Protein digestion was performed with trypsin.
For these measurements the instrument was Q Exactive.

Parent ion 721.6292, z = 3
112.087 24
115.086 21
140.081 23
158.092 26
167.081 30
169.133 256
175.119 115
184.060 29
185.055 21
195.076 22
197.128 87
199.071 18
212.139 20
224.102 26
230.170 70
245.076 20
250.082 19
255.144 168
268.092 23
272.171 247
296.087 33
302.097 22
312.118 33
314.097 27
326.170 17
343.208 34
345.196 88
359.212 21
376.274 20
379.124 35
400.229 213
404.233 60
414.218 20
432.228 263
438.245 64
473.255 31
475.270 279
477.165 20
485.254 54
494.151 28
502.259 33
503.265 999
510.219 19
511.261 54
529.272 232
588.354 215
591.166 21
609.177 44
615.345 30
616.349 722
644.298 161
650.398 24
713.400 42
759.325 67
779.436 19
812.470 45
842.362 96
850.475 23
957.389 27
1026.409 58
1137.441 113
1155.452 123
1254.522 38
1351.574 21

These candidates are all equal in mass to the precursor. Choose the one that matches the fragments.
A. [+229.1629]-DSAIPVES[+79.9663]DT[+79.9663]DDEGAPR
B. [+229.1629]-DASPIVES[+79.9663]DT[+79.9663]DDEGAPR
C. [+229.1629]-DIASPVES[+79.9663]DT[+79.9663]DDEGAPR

A, which is [+229.1629]-DSAIPVES[+79.9663]DT[+79.9663]DDEGAPR. b and y ion matches: 13 for A, 11 for B and 11 for C.

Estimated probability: 99%
Ion assignments: 112.087: immonium R-NH3; 158.092: y1-NH3; 169.133: internal PV-CO; 175.119: y1; 197.128: internal PV; 230.170: cleaved tag; 245.076: internal DE; 255.144: y2-NH3; 272.171: y2; 302.097: internal DEG; 326.170: internal PVE; 343.208: y3; 345.196: b1; 400.229: y4; 404.233: a2; 414.218: b2-H2O; 432.228: b2; 475.270: a3; 485.254: b3-H2O; 503.265: b3; 511.261: y5-H2O; 529.272: y5; 588.354: a4; 616.349: b4; 644.298: y6; 713.400: b5; 759.325: y7; 812.470: b6; 842.362: y8-H3PO4; 957.389: y9-H3PO4